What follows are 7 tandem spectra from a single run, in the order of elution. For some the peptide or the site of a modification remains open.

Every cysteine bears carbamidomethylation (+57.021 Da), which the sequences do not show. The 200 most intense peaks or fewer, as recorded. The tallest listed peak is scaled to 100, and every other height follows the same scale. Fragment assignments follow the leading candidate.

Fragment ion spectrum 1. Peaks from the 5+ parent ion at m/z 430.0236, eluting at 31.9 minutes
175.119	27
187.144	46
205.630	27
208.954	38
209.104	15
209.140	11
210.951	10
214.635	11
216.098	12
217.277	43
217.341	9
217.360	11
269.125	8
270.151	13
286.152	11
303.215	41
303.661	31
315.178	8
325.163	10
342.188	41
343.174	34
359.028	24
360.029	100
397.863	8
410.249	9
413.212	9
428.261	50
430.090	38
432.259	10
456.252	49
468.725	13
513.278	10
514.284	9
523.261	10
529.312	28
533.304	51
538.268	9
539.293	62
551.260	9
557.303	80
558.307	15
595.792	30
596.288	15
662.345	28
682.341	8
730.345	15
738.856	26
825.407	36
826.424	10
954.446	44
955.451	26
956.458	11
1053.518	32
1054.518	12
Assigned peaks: y1 175.119 | int AH 209.104 | int NT 216.098 | b2-17 269.125 | b5-18^2 270.151 | b2 286.152 | y2 303.215 | a3 315.178 | b3-18 325.163 | b3 343.174 | y6^2 413.212 | a4 428.261 | y3 432.259 | b4 456.252 | y7-18^2 468.725 | a5 529.312 | y4 533.304 | b5-18 539.293 | b5 557.303 | b5 13C 558.307 | y9^2 595.792 | y9^2 13C 596.288 | y5 662.345 | y12-17^2 730.345 | y12^2 738.856 | y6 825.407 | y7 954.446 | y7 13C 955.451 | y7 13C2 956.458 | y8 1053.518 | y8 13C 1054.518
Assignment: ERGITINTAHVEYETEKR
Posterior probability: 0.99

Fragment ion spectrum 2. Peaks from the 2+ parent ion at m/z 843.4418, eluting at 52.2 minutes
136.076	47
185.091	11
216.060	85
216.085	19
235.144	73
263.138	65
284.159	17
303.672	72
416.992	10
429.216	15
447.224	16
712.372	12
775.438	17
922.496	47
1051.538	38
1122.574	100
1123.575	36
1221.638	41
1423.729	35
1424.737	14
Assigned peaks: imm. Y 136.076 | a2 235.144 | b2 263.138 | b4-18 447.224 | y13^2 712.372 | y8 922.496 | y9 1051.538 | y10 1122.574 | y10 13C 1123.575 | y11 1221.638 | y13 1423.729 | y13 13C 1424.737
Assignment: YVTTVAEFANSDKIK
Posterior probability: 0.90

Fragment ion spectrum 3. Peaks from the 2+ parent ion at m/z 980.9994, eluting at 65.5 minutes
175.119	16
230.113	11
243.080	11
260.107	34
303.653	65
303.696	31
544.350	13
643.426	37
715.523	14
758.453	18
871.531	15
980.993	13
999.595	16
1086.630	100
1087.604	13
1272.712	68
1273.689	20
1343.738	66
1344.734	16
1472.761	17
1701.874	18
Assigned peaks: y1 175.119 | int QT 230.113 | b2-17 243.080 | b2 260.107 | y4 544.350 | y5 643.426 | y6 758.453 | y7 871.531 | parent^2 980.993 | y8 999.595 | y9 1086.630 | y10 1272.712 | y11 1343.738 | y11 13C 1344.734 | y12 1472.761 | y14 1701.874
Assignment: MQTQEAWSQIDVQLKR
Posterior probability: 0.99

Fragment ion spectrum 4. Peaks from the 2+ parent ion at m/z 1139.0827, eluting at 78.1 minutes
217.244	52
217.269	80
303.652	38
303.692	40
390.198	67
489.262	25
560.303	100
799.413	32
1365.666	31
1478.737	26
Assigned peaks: y3 390.198 | y4 489.262 | y5 560.303 | b7 799.413 | y12 1365.666 | y13 1478.737
Assignment: KALEDELLQNEATYVAVNEK
Posterior probability: 0.90

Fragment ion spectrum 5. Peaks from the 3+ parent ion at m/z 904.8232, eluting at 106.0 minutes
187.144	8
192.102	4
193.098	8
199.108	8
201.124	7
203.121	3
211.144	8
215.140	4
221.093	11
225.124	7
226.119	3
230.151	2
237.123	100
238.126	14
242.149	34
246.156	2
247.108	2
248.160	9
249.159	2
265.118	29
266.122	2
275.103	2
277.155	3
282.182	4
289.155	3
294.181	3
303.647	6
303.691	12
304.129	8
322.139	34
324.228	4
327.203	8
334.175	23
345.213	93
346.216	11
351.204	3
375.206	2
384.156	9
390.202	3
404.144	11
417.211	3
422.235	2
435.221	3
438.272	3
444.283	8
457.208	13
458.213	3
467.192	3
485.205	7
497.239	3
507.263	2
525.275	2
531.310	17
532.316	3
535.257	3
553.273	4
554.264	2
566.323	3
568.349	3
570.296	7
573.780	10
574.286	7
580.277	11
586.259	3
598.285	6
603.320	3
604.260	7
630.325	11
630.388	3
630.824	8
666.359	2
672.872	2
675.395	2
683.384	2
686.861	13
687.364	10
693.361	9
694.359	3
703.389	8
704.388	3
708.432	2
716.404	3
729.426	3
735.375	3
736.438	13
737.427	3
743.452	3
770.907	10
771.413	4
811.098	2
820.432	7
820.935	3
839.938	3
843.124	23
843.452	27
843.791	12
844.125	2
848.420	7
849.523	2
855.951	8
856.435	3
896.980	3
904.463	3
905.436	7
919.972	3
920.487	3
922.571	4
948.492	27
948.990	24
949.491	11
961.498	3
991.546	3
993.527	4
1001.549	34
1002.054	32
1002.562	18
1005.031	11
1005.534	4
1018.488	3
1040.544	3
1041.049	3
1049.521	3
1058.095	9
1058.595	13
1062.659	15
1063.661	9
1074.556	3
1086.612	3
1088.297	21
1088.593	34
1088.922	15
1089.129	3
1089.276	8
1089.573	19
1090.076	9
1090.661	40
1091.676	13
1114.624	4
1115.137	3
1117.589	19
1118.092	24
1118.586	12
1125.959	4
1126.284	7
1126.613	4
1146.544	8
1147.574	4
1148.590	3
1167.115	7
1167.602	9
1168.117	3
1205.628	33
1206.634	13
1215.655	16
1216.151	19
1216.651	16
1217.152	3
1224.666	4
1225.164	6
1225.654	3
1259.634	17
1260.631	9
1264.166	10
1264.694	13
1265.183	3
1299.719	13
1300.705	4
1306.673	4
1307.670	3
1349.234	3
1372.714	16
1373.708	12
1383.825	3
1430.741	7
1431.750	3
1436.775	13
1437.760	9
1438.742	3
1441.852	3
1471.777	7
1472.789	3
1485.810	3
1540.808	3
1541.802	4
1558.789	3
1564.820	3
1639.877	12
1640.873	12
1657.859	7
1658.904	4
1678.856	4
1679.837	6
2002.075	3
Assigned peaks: y2-18 230.151 | a2 237.123 | a2 13C 238.126 | b2-18 247.108 | y2 248.160 | b2 265.118 | b2 13C 266.122 | b3-18 304.129 | b3 322.139 | int LLP 324.228 | y3-18 327.203 | int GYL 334.175 | y3 345.213 | y3 13C 346.216 | int YGY 384.156 | int PLLN 438.272 | y4 444.283 | a4 457.208 | a4 13C 458.213 | b4-18 467.192 | b4 485.205 | int YGYL 497.239 | y5 531.310 | y5 13C 532.316 | b5-18 580.277 | b5 598.285 | y6 630.388 | b6-18 693.361 | b6-18 13C 694.359 | int PLLNQH 703.389 | int PLLNQH 13C 704.388 | y7 743.452 | y15^2 839.938 | b15-17^2 856.435 | b16-18^2 919.972 | y18^2 1001.549 | y18^2 13C 1002.054 | y18^2 13C2 1002.562 | y19^2 1058.095 | y19^2 13C 1058.595 | y20^2 1114.624 | y22-18^2 1215.655 | y22-18^2 13C 1216.151 | y22-18^2 13C2 1216.651 | y22-18^2 13C3 1217.152 | y22^2 1224.666 | y22^2 13C 1225.164 | y12 1299.719 | y13 1436.775 | y14 1564.820 | y15 1678.856 | y18 2002.075
Assignment: TYGYLLPLLNQHGEEQIIVSVPTK
Posterior probability: 0.99

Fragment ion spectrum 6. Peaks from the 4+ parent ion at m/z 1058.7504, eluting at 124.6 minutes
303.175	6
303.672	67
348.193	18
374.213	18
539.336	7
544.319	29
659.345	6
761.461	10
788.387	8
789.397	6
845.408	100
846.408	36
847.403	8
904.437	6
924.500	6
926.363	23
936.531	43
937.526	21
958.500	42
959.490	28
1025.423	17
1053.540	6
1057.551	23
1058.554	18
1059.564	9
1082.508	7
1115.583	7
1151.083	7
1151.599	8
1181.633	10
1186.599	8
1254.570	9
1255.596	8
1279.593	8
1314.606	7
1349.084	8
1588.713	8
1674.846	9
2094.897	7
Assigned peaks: y2 303.175 | y3 374.213 | y5 544.319 | y6 659.345 | y7 788.387 | y8 845.408 | y8 13C 846.408 | b8 926.363 | y9 958.500 | b9 1025.423 | y11 1186.599
Assignment: AWHDDSDVVGTITYTM(+15.99)IGDPSHVLSQGFEVLGEDGLAQR
Posterior probability: 0.90

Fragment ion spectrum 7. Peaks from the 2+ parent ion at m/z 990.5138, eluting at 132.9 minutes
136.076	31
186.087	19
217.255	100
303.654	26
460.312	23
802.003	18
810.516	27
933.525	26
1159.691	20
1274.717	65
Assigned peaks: imm. Y 136.076 | int GQ 186.087 | y4 460.312 | y9 933.525 | y11 1159.691 | y12 1274.717
Assignment: YGQEEVDLIDSSIASILK
Posterior probability: 0.60
Alternative assignments: anything else 0.40

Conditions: Organism: Streptococcus mutans serotype C. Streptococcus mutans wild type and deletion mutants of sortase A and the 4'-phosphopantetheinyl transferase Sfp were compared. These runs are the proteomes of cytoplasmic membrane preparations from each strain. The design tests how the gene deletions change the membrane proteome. The digestion used trypsin. Mass spectrometer: Q Exactive HF.